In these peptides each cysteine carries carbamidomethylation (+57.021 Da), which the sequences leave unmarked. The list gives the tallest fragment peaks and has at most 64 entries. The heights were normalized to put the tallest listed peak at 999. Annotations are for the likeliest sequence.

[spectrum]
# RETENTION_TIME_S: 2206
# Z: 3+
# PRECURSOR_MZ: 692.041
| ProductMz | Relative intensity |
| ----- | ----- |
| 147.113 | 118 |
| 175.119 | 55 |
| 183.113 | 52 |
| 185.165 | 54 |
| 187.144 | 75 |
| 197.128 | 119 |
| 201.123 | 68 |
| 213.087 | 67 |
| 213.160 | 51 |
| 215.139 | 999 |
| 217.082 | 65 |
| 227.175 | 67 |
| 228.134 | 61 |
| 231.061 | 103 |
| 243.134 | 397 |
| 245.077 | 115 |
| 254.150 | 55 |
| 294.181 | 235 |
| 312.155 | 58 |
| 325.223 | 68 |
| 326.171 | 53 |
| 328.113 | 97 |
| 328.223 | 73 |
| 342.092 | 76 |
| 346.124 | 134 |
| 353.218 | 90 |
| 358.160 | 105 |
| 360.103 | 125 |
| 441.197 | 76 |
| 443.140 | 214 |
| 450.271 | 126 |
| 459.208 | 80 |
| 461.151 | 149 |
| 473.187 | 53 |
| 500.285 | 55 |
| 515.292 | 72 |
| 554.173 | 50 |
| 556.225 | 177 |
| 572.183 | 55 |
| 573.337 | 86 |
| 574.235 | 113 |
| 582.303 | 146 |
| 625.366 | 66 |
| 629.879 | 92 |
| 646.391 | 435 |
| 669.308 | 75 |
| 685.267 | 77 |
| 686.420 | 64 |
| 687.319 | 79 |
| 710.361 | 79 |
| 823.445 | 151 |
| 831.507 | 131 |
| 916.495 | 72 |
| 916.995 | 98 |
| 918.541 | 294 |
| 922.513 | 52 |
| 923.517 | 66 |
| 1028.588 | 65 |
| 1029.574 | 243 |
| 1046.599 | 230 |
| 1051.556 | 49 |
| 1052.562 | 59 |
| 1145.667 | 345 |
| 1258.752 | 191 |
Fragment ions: 147.11 = y1; 185.17 = LV-CO internal; 197.13 = y3++; 213.16 = LV internal; 215.14 = a2; 217.08 = ED-CO internal; 227.18 = LL internal; 228.13 = VQ internal; 231.06 = DD internal; 243.13 = b2; 245.08 = ED internal; 254.15 = PVG internal; 294.18 = y2; 325.22 = KPV internal; 328.11 = DET-H2O internal; 328.22 = TLL internal; 342.09 = EDD-H2O internal; 346.12 = DET internal; 353.22 = PVGV internal; 358.16 = b3; 360.10 = EDD internal; 450.27 = y4; 459.21 = DETL internal; 461.15 = DDET internal; 473.19 = b4; 500.29 = PVGVF internal; 515.29 = y10-NH3++; 573.34 = y11++; 629.88 = y12++; 646.39 = y6; 685.27 = b6-H2O; 686.42 = y13++; 831.51 = y8; 916.50 = y17++; 917.00 = y17++ isotope; 918.54 = y9; 1028.59 = y10-H2O; 1029.57 = y10-NH3; 1046.60 = y10; 1145.67 = y11; 1258.75 = y12
Peptide: LEDDETLLVQSGKPVGVFK
Confidence: almost certain, 99%
Mods: none
Chemical formula: C93H152N22O31
Calculated mass: 2073.0994 Da
Bonds covered: 14 of 18
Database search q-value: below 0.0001
Taxon: Aliivibrio salmonicida

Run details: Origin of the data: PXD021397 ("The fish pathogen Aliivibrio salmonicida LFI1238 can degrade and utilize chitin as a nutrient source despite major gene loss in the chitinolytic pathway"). Organism of origin: Aliivibrio salmonicida LFI1238. The sample: strain: LFI1238; medium: minimal medium with 1% beta-chitin as sole carbon source; time: mid-exponential phase. Cleavage enzyme: trypsin. Instrument: Q Exactive (fragmentation by HCD).